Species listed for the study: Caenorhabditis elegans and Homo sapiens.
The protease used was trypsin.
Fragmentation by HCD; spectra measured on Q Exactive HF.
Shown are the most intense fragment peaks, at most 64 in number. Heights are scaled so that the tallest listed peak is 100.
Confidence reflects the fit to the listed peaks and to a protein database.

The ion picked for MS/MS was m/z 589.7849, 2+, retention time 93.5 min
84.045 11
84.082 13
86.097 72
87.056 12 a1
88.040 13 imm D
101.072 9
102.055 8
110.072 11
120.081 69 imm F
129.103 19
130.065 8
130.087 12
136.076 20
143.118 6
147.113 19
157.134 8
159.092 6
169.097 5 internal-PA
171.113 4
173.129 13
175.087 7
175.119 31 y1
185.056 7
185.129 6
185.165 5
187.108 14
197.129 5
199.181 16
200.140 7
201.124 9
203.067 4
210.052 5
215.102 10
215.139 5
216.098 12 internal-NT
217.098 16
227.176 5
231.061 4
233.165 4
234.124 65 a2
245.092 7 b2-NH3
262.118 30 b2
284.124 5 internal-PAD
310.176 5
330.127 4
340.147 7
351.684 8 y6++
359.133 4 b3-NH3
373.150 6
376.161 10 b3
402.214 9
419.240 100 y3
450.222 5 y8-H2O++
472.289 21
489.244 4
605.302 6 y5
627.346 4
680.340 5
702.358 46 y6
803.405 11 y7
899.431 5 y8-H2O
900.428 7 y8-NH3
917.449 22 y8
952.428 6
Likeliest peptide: NFNTPADPFR, 0.99
Modifications: none
Mass error: +3.1 ppm
Backbone bonds with an ion: 6 of 9
Source protein: DDB1- and CUL4-associated factor 13 (dcaf-13, Q23494)
Residues: 27-36
Neutral mass: 1177.555 Da